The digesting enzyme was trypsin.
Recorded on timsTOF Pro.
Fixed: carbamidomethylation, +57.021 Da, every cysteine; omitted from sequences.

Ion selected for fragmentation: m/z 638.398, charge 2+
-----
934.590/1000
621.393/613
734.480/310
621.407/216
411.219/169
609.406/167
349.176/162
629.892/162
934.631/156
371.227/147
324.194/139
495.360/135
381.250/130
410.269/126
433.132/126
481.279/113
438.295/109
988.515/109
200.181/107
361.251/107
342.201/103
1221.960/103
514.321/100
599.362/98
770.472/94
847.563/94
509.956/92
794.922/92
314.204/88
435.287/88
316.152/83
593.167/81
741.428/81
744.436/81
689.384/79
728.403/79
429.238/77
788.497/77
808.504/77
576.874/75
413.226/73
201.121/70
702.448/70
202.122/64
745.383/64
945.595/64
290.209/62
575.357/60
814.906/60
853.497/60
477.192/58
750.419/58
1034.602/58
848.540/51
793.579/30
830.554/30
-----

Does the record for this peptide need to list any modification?
Nope.

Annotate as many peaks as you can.
934.590: y8; 621.393: y5; 734.480: y6; 411.219: b4-H2O; 629.892: parent-NH3 2+; 324.194: b3-H2O; 361.251: y3; 342.201: b3; 847.563: y7; 314.204: a3; 429.238: b4; 201.121: a2; 830.554: y7-NH3

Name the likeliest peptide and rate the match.
DLLSLLFLLTK
Conf.: high, 99%
Not ruled out: none

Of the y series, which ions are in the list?
y3, y5, y6, y7 and y8.

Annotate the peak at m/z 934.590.
m/z 934.590: y8, the last 8 residues (SLLFLLTK), charge 1+.

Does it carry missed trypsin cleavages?
There are none.

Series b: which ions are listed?
b3 and b4.